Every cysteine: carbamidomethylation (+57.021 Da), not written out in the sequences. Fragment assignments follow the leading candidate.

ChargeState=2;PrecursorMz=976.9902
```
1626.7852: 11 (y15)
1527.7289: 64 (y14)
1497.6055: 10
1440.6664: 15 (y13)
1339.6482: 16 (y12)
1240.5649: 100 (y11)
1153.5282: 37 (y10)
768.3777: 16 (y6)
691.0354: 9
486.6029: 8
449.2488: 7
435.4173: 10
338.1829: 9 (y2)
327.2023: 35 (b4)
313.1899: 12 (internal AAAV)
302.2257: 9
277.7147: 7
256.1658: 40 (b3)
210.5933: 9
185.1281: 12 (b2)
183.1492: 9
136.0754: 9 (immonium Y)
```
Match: LAAAVSTVSGVNDMVAEYR
Estimated confidence: near certain, 99%
Calculated monoisotopic mass: 1951.9673 Da; Error: -0.8 ppm; Bonds covered: 10 of 18; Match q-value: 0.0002; Protein: Nesprin-1-like isoform X1 (LOC113497210, A0A7E5VVT2); Precursor neutral mass: 1951.966 Da; Residues whose order the peaks leave open: L1-A2, G10-D13, M14-E17, Y18-R19

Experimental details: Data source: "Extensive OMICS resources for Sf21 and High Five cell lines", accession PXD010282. Organisms in this study: Spodoptera frugiperda and Trichoplusia ni. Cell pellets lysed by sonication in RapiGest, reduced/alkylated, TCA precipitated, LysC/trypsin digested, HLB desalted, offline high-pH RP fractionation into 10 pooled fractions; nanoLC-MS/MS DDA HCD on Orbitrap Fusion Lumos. Experimental condition: strain: High Five; material: cells; extract: tryptic peptides, high pH reversed-phase prefractionated; method: MaxQuant Andromeda peak list, HCD FTMS. Proteolysis was carried out with trypsin. Peaks come from MaxQuant's processed lists, in which most multiply charged fragments are given as 1+.